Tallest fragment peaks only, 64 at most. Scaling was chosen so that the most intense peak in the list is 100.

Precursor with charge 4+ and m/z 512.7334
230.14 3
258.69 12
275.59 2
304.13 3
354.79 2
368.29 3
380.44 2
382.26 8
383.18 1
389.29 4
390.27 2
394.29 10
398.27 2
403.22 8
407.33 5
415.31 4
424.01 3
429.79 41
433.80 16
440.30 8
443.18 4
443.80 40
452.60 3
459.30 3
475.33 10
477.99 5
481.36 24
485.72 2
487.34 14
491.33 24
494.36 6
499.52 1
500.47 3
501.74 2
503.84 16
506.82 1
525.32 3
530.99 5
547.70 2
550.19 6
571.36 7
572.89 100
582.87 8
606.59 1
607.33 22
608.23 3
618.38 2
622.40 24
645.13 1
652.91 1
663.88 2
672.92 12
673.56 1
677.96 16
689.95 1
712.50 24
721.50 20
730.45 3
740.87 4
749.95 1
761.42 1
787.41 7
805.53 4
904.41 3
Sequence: [TMT6plex]-C[Carbamidomethyl]C[Carbamidomethyl]GPTVYDASHMGHAR - 99%
Chemical formula: C81[13C]4H131N26[15N]O26S3; Monoisotopic mass: 2046.9025 Da; Error: +1.0 ppm; Backbone bonds with an ion: 9 of 15; Protein: Cysteine--tRNA ligase, cytoplasmic (CARS1, P49589); Protein positions: 54-69; Cleavage: one end was not made by the enzyme
Assigned peaks:
572.89  y10^2
481.36  y13^3
622.40  y11^2
712.50  y13-H2O^2
491.33  y9^2
607.33  b3
721.50  y13^2
433.80  y8^2
672.92  y12^2
403.22  b5^2
582.87  b8-H2O^2
440.30  y4
571.36  y5
787.41  b5-H2O
550.19  b2
904.41  b6
608.23  b3 13C

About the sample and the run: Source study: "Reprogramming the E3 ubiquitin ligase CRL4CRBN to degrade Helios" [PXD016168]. This one is from Homo sapiens. Recorded for this sample: run type: fraction series; strain: Jurkat; material: cells; health: T-cell acute lymphoblastic leukemia cell line; time: 4 hours; tmt channels: vehicle (DMSO) x3, ALV1 1 µM, ALV2 1 µM; fraction: 14. Digestion of the proteins employed trypsin. Spectra from Orbitrap Fusion Lumos, fragmentation method CID. Fragment m/z values are accurate only to about 0.5.